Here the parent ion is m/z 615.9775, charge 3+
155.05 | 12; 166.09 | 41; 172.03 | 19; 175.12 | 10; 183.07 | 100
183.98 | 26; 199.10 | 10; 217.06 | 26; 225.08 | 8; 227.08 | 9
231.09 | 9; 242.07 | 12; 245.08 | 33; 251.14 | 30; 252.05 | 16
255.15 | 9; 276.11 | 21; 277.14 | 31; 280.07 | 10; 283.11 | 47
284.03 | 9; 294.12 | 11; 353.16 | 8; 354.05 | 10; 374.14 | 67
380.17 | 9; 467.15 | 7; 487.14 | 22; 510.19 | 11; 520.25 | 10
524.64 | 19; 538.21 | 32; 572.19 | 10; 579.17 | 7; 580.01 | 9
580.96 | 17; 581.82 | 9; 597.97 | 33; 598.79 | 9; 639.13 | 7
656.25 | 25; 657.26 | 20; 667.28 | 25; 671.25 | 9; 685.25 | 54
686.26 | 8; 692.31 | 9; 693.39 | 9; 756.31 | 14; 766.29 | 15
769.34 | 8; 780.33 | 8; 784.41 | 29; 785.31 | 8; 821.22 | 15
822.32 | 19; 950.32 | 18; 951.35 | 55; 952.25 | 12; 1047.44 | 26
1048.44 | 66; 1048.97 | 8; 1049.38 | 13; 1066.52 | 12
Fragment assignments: 166.09 [y1]; 294.12 [y2]; 780.33 [y6]; 251.14 [b2]; 467.15 [b4]; 538.21 [b5]; 685.25 [b6]; 784.41 [b7]; 1066.52 [b10]; 276.11 [y2-H2O]; 277.14 [y2-NH3]; 225.08 [b4-H2O 2+]; 520.25 [b5-H2O]; 667.28 [b6-H2O]; 686.26 [b6 iso1]; 785.31 [b7 iso1]
Candidate peptides:
1. LHTDAFVPGQPFELQF [0.99]
Modified residues: none | Chemical formula: C88H124N20O24 | Error: +0.5 ppm | Share of listed intensity explained: 26% | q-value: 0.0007 | Measured neutral mass: 1844.911 Da

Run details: Proteins were cut into peptides with trypsin. The method of fragmentation was HCD. Fragment m/z values are accurate only to about 0.5.